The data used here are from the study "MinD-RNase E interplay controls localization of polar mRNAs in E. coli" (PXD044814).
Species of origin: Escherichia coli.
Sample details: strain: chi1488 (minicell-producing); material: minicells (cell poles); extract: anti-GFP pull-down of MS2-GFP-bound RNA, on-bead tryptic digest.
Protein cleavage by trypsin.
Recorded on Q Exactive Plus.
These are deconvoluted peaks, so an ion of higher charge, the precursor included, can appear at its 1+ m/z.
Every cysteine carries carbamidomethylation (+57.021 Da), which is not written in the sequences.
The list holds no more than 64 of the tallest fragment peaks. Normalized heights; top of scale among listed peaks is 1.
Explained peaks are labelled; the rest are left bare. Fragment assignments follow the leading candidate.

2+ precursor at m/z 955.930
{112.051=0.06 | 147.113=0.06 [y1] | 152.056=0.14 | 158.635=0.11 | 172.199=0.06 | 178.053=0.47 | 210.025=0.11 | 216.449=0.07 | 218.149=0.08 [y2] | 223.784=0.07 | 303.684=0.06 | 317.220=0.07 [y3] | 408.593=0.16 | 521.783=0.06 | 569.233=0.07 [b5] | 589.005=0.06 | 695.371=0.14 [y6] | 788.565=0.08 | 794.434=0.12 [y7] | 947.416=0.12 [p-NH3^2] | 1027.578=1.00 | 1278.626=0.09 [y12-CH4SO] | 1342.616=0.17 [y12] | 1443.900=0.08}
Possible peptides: {"FSGNYGNM[+15.9949]TEVSYQVAK": "90%"}
PTMs: oxidation on M8
Formula: C83H123N21O29S
Explained intensity: 26%
Bond coverage: 6 of 16
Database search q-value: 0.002
From protein: Protein YdgH (ydgH, P76177)
Residues: 267-283
Species: Escherichia coli